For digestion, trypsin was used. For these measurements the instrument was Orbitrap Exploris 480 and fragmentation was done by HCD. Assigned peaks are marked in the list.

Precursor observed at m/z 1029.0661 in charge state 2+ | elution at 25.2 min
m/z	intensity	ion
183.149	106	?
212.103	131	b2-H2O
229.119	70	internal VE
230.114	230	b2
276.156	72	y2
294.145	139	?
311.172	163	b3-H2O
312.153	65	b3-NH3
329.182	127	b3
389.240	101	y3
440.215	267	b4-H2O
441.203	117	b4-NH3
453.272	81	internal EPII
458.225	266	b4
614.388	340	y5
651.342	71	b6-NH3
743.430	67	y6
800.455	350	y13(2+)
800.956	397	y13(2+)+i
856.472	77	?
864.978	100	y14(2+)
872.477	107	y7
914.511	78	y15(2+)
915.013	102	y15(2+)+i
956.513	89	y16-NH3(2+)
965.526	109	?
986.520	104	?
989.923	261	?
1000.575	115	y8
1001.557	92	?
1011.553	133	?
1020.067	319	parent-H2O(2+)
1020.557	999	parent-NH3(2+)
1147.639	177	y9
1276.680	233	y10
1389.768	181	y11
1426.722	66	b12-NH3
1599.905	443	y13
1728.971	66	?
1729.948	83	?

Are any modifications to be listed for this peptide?
No modifications to list.

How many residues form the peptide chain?
Residue count: 17.

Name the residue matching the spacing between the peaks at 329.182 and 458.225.
Between the peaks lies a gap of 129.043, matching glutamate (E), for which the residue mass is 129.043.

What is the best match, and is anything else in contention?
  QTVEPIIEFKEEPKIEK: firm, 99%

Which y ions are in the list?
y2, y3, y5, y6, y7, y8, y9, y10, y11, y13, y14 and y15.

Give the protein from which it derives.
Flagella accessory protein D (flaD, Q6LWN9, Methanococcus maripaludis), residues 160 to 176.

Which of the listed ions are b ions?
b2, b3 and b4.

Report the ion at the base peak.
The ion parent-NH3(2+) gives the peak at m/z 1020.557; it corresponds to the whole peptide after loss of ammonia.